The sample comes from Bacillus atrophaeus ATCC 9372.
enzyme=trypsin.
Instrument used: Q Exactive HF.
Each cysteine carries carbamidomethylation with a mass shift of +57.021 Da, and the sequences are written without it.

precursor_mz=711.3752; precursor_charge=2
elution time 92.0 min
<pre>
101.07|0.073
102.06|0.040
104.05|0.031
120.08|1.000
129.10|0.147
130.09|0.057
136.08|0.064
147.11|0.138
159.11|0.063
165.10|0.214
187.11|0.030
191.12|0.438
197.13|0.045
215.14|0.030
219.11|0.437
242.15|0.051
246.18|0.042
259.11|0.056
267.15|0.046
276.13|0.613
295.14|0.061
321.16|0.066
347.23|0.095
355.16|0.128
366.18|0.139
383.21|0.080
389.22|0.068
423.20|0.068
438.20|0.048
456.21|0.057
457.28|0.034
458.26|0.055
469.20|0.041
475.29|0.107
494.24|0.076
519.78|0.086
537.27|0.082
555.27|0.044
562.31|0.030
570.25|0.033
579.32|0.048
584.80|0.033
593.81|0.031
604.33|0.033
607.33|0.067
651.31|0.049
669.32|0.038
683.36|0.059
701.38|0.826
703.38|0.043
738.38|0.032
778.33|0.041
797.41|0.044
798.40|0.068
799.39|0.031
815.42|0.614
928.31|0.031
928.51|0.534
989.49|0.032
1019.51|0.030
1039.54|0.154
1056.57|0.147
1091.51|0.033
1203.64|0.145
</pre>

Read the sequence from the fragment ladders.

For the precursor at m/z 711.3752 in charge state 2+, the neutral mass is 1420.736 Da.

Reading the y ions from the C-terminus, with water plus a proton (19.018) as the start:
y1 147.11: +128.09 = K
y2 246.18: +99.07 = V
y3 347.23: +101.05 = T
y4 475.29: +128.06 = Q
y5 604.33: +129.04 = E
y6 701.38: +97.05 = P
y7 815.42: +114.04 = N
y8 928.51: +113.09 = L/I
y9 1056.57: +128.06 = Q
y10 1203.64: +147.07 = F
Between the last y ion and the whole peptide (MH+): 218.10 = a gap that could be A + F

b series, read from the N-terminus, starting from a proton (1.007):
b2 219.11: +218.10 = a gap that could be A + F
b3 366.18: +147.07 = F
b4 494.24: +128.06 = Q

Result: [218.10]FQLNPEQTVK, incomplete where a mass is shown. Any L could be I.

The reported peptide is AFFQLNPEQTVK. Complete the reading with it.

AF weighs 218.106, for the gap of 218.10.
The whole peptide comes to 1420.735 Da, against 1420.736 measured.

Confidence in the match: very strong
Ion assignments:
147.11,y(1)
246.18,y(2)
347.23,y(3)
475.29,y(4)
604.33,y(5)
701.38,y(6)
815.42,y(7)
928.51,y(8)
1056.57,y(9)
1203.64,y(10)
219.11,b(2)
366.18,b(3)
494.24,b(4)
129.10,y(1)-H2O
130.09,y(1)-NH3
457.28,y(4)-H2O
458.26,y(4)-NH3
797.41,y(7)-H2O
798.40,y(7)-NH3
1039.54,y(9)-NH3
519.78,y(9)-H2O^2
593.81,y(10)-NH3^2
191.12,a(2)
242.15,internal QL
267.15,internal FF-CO
276.13,internal FQ
295.14,internal FF
355.16,internal PEQ
389.22,internal FQL
423.20,internal FFQ
456.21,internal PEQT
469.20,internal NPEQ
555.27,internal PEQTV
101.07,imm. Q
102.06,imm. E
120.08,imm. F